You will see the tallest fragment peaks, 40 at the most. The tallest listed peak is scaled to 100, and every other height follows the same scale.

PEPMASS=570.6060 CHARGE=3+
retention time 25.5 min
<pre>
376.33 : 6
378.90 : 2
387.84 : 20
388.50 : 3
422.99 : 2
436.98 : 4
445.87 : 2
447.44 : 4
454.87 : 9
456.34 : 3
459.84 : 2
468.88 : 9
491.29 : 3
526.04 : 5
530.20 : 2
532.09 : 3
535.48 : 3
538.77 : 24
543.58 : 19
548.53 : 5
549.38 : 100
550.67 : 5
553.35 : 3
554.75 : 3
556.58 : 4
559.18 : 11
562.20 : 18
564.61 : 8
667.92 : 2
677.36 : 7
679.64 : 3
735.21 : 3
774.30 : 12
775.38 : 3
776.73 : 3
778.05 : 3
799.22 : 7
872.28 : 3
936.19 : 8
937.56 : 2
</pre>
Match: (+229.16)-C(+57.02)M(+15.99)FDHPDADK(+229.16) (prob. 0.99)
PTMs: a TMT 6/10/11-plex tag on the N-terminus, carbamidomethylation on C1, oxidation on M2 and a TMT 6/10/11-plex tag on K10 | Monoisotopic mass: 1708.7955 Da | Mass error: +0.4 ppm | Matched intensity: 29% | Bond coverage: 6 of 9 | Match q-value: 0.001 | Source protein: Endoribonuclease Dicer (DICER1, Q9UPY3) | Organism: Homo sapiens | Measured neutral mass: 1708.796 Da
What each peak is: 376.33 -> y1; 387.84 -> y5(2+); 456.34 -> y6(2+); 468.88 -> b5(2+); 491.29 -> y2; 562.20 -> y3; 667.92 -> b9(2+); 677.36 -> y4; 774.30 -> y5; 775.38 -> y5 isotope; 799.22 -> b4; 936.19 -> b5

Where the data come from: Origin (species): Homo sapiens. Sample details: run type: fraction series; material: hiPSC-derived pancreatic endocrine cells and adult pancreatic islets (mixed in TMT pool); extract: basic pH reversed-phase peptide fraction. The protease here was trypsin. The instrument was Orbitrap Fusion, and the fragmentation method was CID. Fragments were measured at unit resolution, so match them within 0.5 m/z.